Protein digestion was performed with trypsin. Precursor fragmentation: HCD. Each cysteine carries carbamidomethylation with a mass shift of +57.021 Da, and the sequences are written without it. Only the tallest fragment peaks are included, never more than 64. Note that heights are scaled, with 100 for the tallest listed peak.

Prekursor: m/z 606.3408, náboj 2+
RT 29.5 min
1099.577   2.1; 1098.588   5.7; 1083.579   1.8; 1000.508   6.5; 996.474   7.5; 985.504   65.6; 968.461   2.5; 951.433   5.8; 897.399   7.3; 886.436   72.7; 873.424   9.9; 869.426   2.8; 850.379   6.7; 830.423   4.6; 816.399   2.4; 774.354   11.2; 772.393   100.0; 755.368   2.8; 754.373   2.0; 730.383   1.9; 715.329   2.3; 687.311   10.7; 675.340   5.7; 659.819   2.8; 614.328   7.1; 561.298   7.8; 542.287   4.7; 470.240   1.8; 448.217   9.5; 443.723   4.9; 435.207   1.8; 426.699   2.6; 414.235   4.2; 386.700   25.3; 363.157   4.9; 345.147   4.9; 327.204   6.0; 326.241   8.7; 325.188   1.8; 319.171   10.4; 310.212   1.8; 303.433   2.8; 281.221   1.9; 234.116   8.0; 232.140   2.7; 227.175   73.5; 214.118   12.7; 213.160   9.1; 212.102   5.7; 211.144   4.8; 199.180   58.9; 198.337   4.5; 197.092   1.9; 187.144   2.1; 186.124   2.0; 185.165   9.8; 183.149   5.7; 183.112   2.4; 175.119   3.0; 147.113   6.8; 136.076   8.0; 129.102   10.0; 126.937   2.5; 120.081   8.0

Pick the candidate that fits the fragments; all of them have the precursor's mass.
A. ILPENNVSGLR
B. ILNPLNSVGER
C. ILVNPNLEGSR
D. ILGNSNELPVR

C. Ion matches (b and y): 4 for A, 4 for B, 13 for C and 4 for D.

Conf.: 99%
Peak identities: [(175.119, "y1"), (185.165, "LV-CO internal"), (186.124, "VN-CO internal"), (199.180, "a2"), (212.102, "NP internal"), (213.160, "LV internal"), (214.118, "VN internal"), (227.175, "b2"), (319.171, "y3"), (325.188, "PNL internal"), (326.241, "b3"), (327.204, "LVN internal"), (386.700, "y7++"), (435.207, "y8-NH3++"), (443.723, "y8++"), (448.217, "y4"), (561.298, "y5"), (675.340, "y6"), (755.368, "y7-NH3"), (772.393, "y7"), (886.436, "y8"), (985.504, "y9"), (1098.588, "y10")]